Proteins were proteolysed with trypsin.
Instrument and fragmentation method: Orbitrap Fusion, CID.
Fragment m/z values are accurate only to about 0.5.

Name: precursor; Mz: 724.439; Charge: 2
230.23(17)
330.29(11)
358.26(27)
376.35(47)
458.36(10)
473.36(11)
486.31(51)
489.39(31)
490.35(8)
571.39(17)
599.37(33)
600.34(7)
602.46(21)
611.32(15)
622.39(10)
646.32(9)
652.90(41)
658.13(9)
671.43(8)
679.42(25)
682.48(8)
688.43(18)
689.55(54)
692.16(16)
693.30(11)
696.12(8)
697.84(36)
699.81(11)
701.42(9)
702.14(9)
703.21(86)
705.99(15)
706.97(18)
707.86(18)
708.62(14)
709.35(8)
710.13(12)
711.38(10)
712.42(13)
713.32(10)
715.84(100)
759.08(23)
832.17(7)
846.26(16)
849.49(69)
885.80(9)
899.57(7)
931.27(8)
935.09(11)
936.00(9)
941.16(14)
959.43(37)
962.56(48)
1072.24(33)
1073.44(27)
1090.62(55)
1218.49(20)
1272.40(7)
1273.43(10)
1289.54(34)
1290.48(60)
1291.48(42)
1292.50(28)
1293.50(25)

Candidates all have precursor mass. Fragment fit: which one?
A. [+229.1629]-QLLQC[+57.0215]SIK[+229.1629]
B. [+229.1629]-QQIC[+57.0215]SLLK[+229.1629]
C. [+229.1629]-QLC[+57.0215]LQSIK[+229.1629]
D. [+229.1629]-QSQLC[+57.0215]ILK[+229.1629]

Final answer: B, [+229.1629]-QQIC[+57.0215]SLLK[+229.1629].

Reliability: 0.99
Peak identities: 330.29 (a1); 358.26 (b1); 376.35 (y1); 458.36 (a2); 486.31 (b2); 489.39 (y2); 490.35 (y2 iso1); 571.39 (a3); 599.37 (b3); 600.34 (b3 iso1); 602.46 (y3); 671.43 (y4-H2O); 689.55 (y4); 715.84 (parent-H2O 2+); 849.49 (y5); 959.43 (b6); 962.56 (y6); 1090.62 (y7)